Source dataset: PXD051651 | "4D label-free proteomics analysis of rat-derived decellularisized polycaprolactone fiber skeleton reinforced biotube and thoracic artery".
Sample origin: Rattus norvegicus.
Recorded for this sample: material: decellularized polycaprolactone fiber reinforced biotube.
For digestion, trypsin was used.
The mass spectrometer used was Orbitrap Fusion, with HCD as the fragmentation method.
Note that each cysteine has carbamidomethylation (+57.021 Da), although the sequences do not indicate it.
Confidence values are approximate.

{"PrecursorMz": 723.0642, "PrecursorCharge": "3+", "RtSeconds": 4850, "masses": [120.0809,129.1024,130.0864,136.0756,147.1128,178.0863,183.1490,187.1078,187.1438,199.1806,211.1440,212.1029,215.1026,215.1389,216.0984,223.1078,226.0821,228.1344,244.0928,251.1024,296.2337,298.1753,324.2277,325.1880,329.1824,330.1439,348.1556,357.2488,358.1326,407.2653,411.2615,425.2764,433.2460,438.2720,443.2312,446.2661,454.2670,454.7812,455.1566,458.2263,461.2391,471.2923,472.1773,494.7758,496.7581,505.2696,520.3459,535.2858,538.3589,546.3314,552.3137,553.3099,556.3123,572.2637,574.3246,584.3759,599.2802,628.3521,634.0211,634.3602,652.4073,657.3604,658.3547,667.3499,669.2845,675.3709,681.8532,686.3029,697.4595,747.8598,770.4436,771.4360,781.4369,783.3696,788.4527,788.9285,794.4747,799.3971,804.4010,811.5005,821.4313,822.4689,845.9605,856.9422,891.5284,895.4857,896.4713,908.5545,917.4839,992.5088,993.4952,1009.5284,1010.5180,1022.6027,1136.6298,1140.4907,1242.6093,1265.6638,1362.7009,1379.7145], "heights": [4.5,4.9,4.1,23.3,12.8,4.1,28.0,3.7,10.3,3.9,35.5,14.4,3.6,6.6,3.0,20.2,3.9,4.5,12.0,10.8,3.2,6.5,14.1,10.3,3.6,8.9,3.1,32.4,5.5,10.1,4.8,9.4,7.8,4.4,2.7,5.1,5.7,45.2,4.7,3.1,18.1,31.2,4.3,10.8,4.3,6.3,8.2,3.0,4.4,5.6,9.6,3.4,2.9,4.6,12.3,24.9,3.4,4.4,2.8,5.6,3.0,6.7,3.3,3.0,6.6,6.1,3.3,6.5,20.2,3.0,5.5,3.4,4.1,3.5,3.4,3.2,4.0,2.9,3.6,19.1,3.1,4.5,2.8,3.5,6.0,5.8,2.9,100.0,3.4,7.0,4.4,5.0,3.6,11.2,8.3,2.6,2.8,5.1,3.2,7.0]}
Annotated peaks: 908.5545: y8; 454.7812: y8^2+; 211.1440: int(PL); 357.2488: y3; 471.2923: y4; 183.1490: int(PL-28); 584.3759: y5; 136.0756: immonium Y; 223.1078: a2; 697.4595: y6; 811.5005: y7; 461.2391: b4; 212.1029: int(NP); 324.2277: int(PLI); 147.1128: y1; 574.3246: b5; 244.0928: int(NE); 1022.6027: y9; 251.1024: b2; 325.1880: int(PNL); 187.1438: int(IT-28); 552.3137: int(PNLIN); 425.2764: int(PLIT); 330.1439: b3-18; 433.2460: a4; 1379.7145: y12; 657.3604: b6-18; 215.1389: int(IT); 298.1753: int(SPL); 675.3709: b6; 891.5284: y8-17; 454.2670: y4-17; 546.3314: a5; 358.1326: int(NEN); 770.4436: b7-18; 446.2661: y8-17^2+; 129.1024: y1-18; 411.2615: int(SPLI); 228.1344: int(IN); 438.2720: int(PNLI); 538.3589: int(PLITI); 472.1773: int(NENN); 130.0864: y1-17; 794.4747: y7-17; 226.0821: int(NE-18); 329.1824: int(TIN); 788.4527: b7; 681.8532: y12-17^2+; 1362.7009: y12-17; 348.1556: b3; 458.2263: int(TINE); 216.0984: int(NE-28); 556.3123: b5-18; 1242.6093: b11-17; 443.2312: b4-18
Putative IDs:
1) YSPLITINENNPNLINPIK (prob. 99%)
Theoretical neutral mass: 2166.1685 Da | Mass error: +1.1 ppm | Explained intensity: 77% | Cleavages seen: 14 of 18 | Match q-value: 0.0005